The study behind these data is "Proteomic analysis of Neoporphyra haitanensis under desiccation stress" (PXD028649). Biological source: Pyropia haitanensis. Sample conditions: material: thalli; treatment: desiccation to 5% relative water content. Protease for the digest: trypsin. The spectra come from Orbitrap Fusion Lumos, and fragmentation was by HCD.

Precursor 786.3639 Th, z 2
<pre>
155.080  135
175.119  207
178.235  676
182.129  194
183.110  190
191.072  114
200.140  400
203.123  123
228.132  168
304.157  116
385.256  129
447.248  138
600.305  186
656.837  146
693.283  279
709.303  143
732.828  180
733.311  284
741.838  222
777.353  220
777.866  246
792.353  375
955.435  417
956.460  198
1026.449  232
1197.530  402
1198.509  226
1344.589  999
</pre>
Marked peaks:
175.12: y1
304.16: y2
693.28: y5
792.35: y6
955.44: y7
1026.45: y8
1197.53: y10
1344.59: y11
228.13: b2
200.14: a2
777.35: precursor-H2O++
Best candidate: QVFGNAYVMEEER
Est. probability: 99%
Also possible: none
Modifications: none | Chemical formula: C68H102N18O23S | Share of listed intensity explained: 52% | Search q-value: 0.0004 | From protein: Uncharacterized protein (I4F81_000129, A0ACC3BIB0) | Protein positions: 147-159 | Measured neutral mass: 1570.713 Da